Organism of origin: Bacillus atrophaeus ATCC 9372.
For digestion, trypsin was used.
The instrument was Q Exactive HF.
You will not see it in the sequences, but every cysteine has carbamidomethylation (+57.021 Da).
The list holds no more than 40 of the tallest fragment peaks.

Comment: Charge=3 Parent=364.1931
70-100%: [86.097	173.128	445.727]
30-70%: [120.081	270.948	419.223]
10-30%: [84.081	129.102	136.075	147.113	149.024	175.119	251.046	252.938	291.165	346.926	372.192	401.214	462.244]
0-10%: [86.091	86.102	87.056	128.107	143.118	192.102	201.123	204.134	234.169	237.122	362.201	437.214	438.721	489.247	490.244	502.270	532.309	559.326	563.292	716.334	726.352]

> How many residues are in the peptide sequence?
It contains 9 residues.

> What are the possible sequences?
SLFGREPER
Match probability: 0.99

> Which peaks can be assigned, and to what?
y7^2 at 445.727; Imm-L/I at 86.097; a2 at 173.128; Imm-F at 120.081; y1 at 175.119; y6^2 at 372.192; y3 at 401.214; y6-NH3 at 726.352; b2 at 201.123; internal FGRE at 490.244; y8^2 at 502.270; y7-NH3^2 at 437.214
Likely co-fragmented peptide: M(ox)KIGIIGASGK, 3+, precursor 364.21. Ions: y1 at 147.113; y2 at 204.134; y3 at 291.165; y4 at 362.201; y5 at 419.223; y6 at 532.309; b5 at 559.326